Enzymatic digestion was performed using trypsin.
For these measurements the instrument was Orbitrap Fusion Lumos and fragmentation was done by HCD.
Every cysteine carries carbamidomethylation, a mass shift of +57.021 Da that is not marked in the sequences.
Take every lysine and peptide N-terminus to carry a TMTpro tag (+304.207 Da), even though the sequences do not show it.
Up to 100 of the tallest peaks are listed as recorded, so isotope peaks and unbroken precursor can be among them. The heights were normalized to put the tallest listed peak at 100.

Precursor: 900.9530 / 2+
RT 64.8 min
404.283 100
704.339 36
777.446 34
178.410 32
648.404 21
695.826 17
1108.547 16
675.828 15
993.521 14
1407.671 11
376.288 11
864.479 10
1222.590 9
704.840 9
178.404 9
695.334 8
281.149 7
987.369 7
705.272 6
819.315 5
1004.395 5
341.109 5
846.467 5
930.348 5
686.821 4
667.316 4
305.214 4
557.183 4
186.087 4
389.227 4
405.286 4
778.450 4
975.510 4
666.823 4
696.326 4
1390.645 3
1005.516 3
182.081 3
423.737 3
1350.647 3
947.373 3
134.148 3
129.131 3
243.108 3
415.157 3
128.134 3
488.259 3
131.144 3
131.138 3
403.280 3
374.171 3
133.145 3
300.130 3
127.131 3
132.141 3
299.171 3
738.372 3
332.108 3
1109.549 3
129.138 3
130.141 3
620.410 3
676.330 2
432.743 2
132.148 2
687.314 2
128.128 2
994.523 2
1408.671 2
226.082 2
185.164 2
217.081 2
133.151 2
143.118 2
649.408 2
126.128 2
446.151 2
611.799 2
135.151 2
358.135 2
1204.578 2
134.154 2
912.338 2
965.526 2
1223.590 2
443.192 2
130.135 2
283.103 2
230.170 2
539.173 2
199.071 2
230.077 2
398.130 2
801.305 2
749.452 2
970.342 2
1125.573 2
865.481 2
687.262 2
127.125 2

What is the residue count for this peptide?
13 residues.

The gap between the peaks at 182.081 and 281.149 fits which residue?
The residue matching the gap of 99.068 is valine (V), residue mass 99.068.

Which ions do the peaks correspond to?
126.13: reporter, 127.13: reporter, 127.13: reporter, 128.13: reporter, 128.13: reporter, 129.13: reporter, 129.14: reporter, 130.14: reporter, 130.14: reporter, 131.14: reporter, 131.14: reporter, 132.14: reporter, 132.15: reporter, 133.15: reporter, 133.15: reporter, 134.15: reporter, 134.15: reporter, 135.15: reporter, 182.08: y1, 186.09: internal QG, 199.07: internal ES-18, 217.08: internal ES, 230.08: internal DN, 243.11: internal NQ, 281.15: y2, 299.17: internal QGI, 300.13: internal NQG, 305.21: cleaved tag, 332.11: internal SED, 358.14: internal DNQ, 374.17: internal PFE, 376.29: a1, 404.28: b1, 405.29: b1+i, 415.16: internal DNQG, 446.15: internal SEDN, 620.41: a3, 648.40: b3, 649.41: b3+i, 705.27: internal PFESED, 749.45: a4, 777.45: b4, 778.45: b4+i, 846.47: b5-18, 864.48: b5, 865.48: b5+i, 965.53: a6, 975.51: b6-18, 993.52: b6, 994.52: b6+i, 1108.55: b7, 1109.55: b7+i, 1204.58: b8-18, 1222.59: b8, 1223.59: b8+i, 1350.65: b9, 1390.65: b10-17, 1407.67: b10, 1408.67: b10+i

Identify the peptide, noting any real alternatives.
* VPFESEDNQGIVY | 99%